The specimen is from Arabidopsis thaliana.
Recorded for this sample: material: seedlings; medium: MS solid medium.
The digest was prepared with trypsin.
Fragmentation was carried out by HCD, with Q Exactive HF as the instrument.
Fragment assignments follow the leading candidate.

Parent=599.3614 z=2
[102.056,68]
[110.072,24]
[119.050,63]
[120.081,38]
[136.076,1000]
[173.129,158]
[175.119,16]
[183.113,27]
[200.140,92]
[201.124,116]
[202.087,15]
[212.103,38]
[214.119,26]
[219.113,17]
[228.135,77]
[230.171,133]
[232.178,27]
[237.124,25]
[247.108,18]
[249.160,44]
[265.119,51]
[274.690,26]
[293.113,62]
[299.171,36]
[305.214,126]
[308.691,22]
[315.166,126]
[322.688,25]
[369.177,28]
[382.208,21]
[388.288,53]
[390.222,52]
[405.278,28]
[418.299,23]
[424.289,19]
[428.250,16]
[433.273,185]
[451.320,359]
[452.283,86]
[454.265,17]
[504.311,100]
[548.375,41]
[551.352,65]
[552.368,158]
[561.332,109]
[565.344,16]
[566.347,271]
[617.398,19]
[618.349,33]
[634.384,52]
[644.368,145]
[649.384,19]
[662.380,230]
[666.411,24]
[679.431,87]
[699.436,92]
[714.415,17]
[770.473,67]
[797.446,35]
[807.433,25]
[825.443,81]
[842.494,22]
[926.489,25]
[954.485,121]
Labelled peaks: y1 451.320; y2 552.368; y3 699.436; y4 770.473; b2 201.124; b3 315.166; b4 428.250; y5-H2O^2+ 433.273; b2-H2O 183.113; a2 173.129; internal-NLA 299.171; imm F 120.081; cleaved tag 305.214
Leading candidate: TVNLAFTK[TMTpro] (almost certain)
Modified residues: a TMTpro tag on K8 | Formula: C49[13C]7H93N11[15N]2O15 | Share of listed intensity explained: 29% | Bonds covered: 6 of 7 | Measured neutral mass: 1196.708 Da | Order not fixed by the main ion series: T1-V2